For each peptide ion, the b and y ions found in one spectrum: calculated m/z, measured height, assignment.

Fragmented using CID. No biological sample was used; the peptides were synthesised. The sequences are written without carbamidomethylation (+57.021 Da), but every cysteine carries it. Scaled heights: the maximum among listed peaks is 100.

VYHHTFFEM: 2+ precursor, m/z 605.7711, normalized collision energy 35
-----
263.1390 [3] = b_2
269.1320 [1] = b_4++
279.1009 [5] = y_2
319.6559 [1] = b_5++
393.1901 [2] = b_6++
400.1979 [5] = b_3
406.1758 [1] = y_6++
426.1693 [7] = y_3
466.7243 [11] = b_7++
474.7053 [4] = y_7++
531.2456 [100] = b_8++
537.2568 [4] = b_4
556.2369 [5] = y_8++
573.2377 [18] = y_4
638.3045 [5] = b_5
674.2854 [1] = y_5
785.3729 [17] = b_6
811.3444 [4] = y_6
932.4413 [22] = b_7
948.4033 [8] = y_7
1061.4839 [10] = b_8
1111.4666 [1] = y_8
-----

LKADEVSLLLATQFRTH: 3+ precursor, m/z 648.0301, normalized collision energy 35
-----
207.1164 [1] = y_3++
214.6288 [1] = b_4++
242.1863 [4] = b_2
257.1244 [1] = y_2
279.1501 [1] = b_5++
280.6506 [1] = y_4++
313.2234 [1] = b_3
344.6799 [1] = y_5++
372.2003 [1] = b_7++
395.2037 [2] = y_6++
413.2256 [3] = y_3
428.2504 [2] = b_4
430.7223 [3] = y_7++
485.2844 [2] = b_9++
487.2643 [3] = y_8++
541.8264 [1] = b_10++
543.8063 [1] = y_9++
557.2930 [2] = b_5
560.2939 [13] = y_4
577.3450 [3] = b_11++
600.3484 [1] = y_10++
627.8688 [3] = b_12++
643.8644 [1] = y_11++
656.3614 [1] = b_6
688.3525 [7] = y_5
691.8981 [1] = b_13++
693.3986 [6] = y_12++
743.3934 [2] = b_7
757.9199 [8] = y_13++
765.4323 [1] = b_14++
789.4002 [13] = y_6
815.4334 [12] = y_14++
843.4828 [7] = b_15++
850.9520 [100] = y_15++
856.4775 [4] = b_8
860.4373 [10] = y_7
894.0067 [8] = b_16++
914.9995 [1] = y_16++
969.5615 [6] = b_9
973.5214 [4] = y_8
1082.6456 [2] = b_10
1086.6055 [1] = y_9
1153.6827 [1] = b_11
1199.6896 [1] = y_10
1254.7303 [1] = b_12
1286.7216 [1] = y_11
1382.7889 [1] = b_13
1385.7899 [1] = y_12
1529.8574 [1] = b_14
-----

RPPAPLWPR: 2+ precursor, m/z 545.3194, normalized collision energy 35
-----
175.1190 [7] = y_1
254.1611 [4] = b_2
260.1555 [2] = b_5++
272.1717 [8] = y_2
286.1712 [3] = y_4++
334.6976 [4] = y_5++
351.2139 [1] = b_3
370.2161 [2] = y_6++
409.7372 [4] = b_7++
418.7425 [6] = y_7++
422.2510 [5] = b_4
458.2510 [7] = y_3
458.2636 [7] = b_8++
467.2689 [41] = y_8++
519.3038 [7] = b_5
571.3351 [3] = y_4
632.3879 [15] = b_6
668.3879 [13] = y_5
739.4250 [6] = y_6
818.4672 [46] = b_7
836.4777 [24] = y_7
915.5200 [10] = b_8
933.5305 [100] = y_8
-----

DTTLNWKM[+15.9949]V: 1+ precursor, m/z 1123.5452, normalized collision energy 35
-----
318.1296 [1] = b_3
393.2166 [21] = y_3
431.2137 [4] = b_4
545.2566 [11] = b_5
579.2960 [28] = y_4
693.3389 [37] = y_5
731.3359 [81] = b_6
806.4229 [21] = y_6
859.4308 [23] = b_7
907.4706 [23] = y_7
1006.4662 [100] = b_8
1008.5182 [63] = y_8
-----

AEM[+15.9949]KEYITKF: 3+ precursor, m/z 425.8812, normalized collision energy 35
-----
147.5943 [1] = y_2++
166.0863 [7] = y_1
198.1181 [1] = y_3++
201.0870 [19] = b_2
238.6123 [1] = b_4++
254.6601 [8] = y_4++
294.1812 [8] = y_2
303.1336 [10] = b_5++
336.1918 [8] = y_5++
348.1224 [3] = b_3
384.6653 [14] = b_6++
395.2289 [50] = y_3
400.7131 [1] = y_6++
441.2073 [7] = b_7++
464.7606 [10] = y_7++
476.2173 [3] = b_4
491.7311 [1] = b_8++
508.3130 [34] = y_4
538.2783 [100] = y_8++
555.7786 [4] = b_9++
602.7996 [14] = y_9++
605.2599 [8] = b_5
671.3763 [10] = y_5
768.3232 [11] = b_6
800.4189 [1] = y_6
881.4073 [1] = b_7
928.5139 [1] = y_7
982.4550 [2] = b_8
-----

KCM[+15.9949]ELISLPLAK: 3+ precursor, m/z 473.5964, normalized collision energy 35
-----
147.1128 [1] = y_1
166.1206 [1] = y_3++
214.6470 [1] = y_4++
218.1499 [1] = y_2
218.5878 [1] = b_3++
271.1891 [3] = y_5++
283.1091 [2] = b_4++
289.1329 [1] = b_2
314.7050 [14] = y_6++
331.2340 [1] = y_3
339.6511 [46] = b_5++
371.2471 [20] = y_7++
396.1931 [65] = b_6++
428.2867 [36] = y_4
436.1683 [4] = b_3
439.7092 [14] = b_7++
492.3104 [1] = y_9++
496.2512 [12] = b_8++
541.3708 [12] = y_5
565.2109 [16] = b_4
601.3196 [3] = b_10++
628.4028 [100] = y_6
636.8381 [5] = b_11++
678.2949 [49] = b_5
741.4869 [26] = y_7
791.3790 [8] = b_6
854.5710 [1] = y_8
878.4110 [1] = b_7
991.4951 [1] = b_8
-----